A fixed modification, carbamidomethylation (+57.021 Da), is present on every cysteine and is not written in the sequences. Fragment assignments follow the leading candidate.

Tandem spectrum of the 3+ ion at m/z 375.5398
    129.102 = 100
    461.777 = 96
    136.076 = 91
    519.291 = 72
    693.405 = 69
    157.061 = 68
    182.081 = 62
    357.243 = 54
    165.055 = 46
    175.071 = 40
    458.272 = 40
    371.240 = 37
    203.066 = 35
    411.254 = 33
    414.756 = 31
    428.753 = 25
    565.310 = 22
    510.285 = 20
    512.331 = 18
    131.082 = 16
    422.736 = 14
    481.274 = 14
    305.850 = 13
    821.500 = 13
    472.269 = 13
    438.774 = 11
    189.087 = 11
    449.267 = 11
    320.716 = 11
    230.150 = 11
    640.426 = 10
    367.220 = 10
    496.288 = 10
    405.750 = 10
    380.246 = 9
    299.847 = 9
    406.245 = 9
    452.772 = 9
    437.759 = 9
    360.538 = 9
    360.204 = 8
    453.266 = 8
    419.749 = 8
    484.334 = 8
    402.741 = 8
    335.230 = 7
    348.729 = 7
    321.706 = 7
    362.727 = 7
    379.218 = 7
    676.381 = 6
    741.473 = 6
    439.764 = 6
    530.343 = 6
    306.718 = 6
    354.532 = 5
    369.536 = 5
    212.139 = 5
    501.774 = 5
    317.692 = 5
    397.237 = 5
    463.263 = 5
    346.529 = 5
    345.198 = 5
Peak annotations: 182.081 [y1]; 565.310 [y4]; 693.405 [y5]; 821.500 [y6]; 411.254 [y6^2]; 461.777 [y7^2]; 519.291 [y8^2]; 346.529 [y8^3]; 203.066 [b2]; 422.736 [b7^2]; 472.269 [b8^2]; 676.381 [y5-NH3]; 402.741 [y6-NH3^2]; 452.772 [y7-H2O^2]; 453.266 [y7-NH3^2]; 510.285 [y8-H2O^2]; 463.263 [b8-H2O^2]; 175.071 [a2]; 369.536 [prec-H2O^3]; 212.139 [int(TK-H2O)]; 230.150 [int(TK)]; 512.331 [int(KRQV)]; 136.076 [immonium Y]
Putative IDs: {"SDTKKRQVY": 0.99}
Mods: none; Precursor mass error: -0.9 ppm; Cleavages seen: 7 of 8; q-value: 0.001; Protein: DnaJ homolog subfamily A member 2-like (LOC113501015, A0A7E5WAV9); Species: Trichoplusia ni; Order taken from the database: R6-Q7

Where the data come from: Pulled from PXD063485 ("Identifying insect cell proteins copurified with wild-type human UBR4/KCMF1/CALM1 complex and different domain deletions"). The sample analysed here came from Trichoplusia ni. The sample: strain: High Five cells; material: purified recombinant human UBR4/KCMF1/CALM1 complex with copurified insect proteins; extract: HisTrap affinity and size-exclusion purification. Peptides were generated by digestion with Asp-N. Mass spectrometer Orbitrap Exploris 480, fragmentation HCD.